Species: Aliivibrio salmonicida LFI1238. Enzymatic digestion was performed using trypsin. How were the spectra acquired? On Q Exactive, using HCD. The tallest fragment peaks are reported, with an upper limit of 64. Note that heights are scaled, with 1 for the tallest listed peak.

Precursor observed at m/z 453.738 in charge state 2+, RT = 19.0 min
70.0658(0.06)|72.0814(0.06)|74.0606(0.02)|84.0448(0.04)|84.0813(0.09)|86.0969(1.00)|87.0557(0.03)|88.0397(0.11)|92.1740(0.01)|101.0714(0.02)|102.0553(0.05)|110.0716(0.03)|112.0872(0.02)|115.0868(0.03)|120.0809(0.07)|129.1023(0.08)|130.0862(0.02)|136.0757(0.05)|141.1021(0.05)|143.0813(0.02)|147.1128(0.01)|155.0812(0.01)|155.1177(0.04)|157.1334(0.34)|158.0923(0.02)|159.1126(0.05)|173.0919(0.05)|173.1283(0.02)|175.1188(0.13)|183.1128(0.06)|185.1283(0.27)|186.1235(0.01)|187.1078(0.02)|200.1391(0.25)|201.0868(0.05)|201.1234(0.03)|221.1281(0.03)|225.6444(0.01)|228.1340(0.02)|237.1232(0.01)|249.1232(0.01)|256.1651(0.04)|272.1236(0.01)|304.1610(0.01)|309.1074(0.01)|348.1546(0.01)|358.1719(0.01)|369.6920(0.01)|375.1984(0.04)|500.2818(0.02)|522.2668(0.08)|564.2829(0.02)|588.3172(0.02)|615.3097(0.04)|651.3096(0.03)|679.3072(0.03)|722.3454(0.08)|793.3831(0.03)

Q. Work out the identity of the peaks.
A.
E-H2O immonium 84.04
L/I immonium 86.10
E immonium 102.06
R-NH3 immonium 112.09
int. AA-CO 115.09
F immonium 120.08
int. AA 143.08
a2+ 157.13
y1-NH3+ 158.09
int. AE-CO 173.09
y1+ 175.12
b2+ 185.13
int. AE 201.09
b3+ 256.17
int. AAE 272.12
y2+ 304.16
int. AEF 348.15
y3-NH3+ 358.17
y3+ 375.20
y4+ 522.27
y5+ 651.31
y6+ 722.35
y7+ 793.38

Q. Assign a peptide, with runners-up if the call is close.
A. LAAEFAER [99%]

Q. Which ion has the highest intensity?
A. m/z 86.0969 = L/I immonium; the immonium ion of leucine or isoleucine.

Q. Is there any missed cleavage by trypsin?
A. There are none.

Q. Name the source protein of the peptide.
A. 2-amino-3-ketobutyrate coenzyme A ligase (kbl, B6ESA3), residues 337 to 344.